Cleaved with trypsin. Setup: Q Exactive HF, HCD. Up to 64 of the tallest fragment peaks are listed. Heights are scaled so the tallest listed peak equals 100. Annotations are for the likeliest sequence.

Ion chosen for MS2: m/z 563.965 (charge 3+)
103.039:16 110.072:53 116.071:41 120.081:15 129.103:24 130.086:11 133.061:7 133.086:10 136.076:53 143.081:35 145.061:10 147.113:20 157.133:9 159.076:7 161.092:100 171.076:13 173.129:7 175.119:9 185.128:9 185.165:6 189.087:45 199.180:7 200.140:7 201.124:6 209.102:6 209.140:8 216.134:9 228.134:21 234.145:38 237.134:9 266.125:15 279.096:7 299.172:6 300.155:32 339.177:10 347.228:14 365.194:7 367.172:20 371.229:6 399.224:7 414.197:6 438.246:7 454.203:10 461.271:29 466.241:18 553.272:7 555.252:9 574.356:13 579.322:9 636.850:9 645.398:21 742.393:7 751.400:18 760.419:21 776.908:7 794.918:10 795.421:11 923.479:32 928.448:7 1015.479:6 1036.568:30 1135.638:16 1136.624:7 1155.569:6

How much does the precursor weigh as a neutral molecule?
Neutral mass: 1688.873 Da; formula: (m/z − 1.00728) × 3.

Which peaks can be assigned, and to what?
147.11: y1
234.15: y2
347.23: y3
461.27: y4
574.36: y5
645.40: y6
760.42: y7
923.48: y8
1036.57: y9
1135.64: y10
636.85: y11^2
751.40: y14^2
794.92: y15^2
189.09: b2
555.25: b6
129.10: y1-H2O
130.09: y1-NH3
216.13: y2-H2O
742.39: y14-H2O^2
171.08: b2-H2O
161.09: a2
157.13: internal AI-CO
159.08: internal TG
173.13: internal LS-CO
185.13: internal AI
200.14: internal IN-CO
201.12: internal LS
209.10: internal AH
209.14: internal HV-CO
228.13: internal IN
237.13: internal HV
266.13: internal GAH
279.10: internal YD
299.17: internal AIN
300.16: internal DAI
365.19: internal GAHV
367.17: internal TGAH
414.20: internal DAIN
110.07: imm. H
136.08: imm. Y
795.42: y15^2 isotope

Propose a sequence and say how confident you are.
TSTGAHVLYDAINLSK
ID confidence: 0.99

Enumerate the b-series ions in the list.
b2 and b6.

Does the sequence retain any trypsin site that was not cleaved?
No missed sites.

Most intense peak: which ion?
m/z 161.092 corresponds to a2, i.e. the first 2 residues (TS), charge 1+, minus CO.

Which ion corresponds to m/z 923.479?
At m/z 923.479: y8, corresponding to the last 8 residues (YDAINLSK), charge 1+.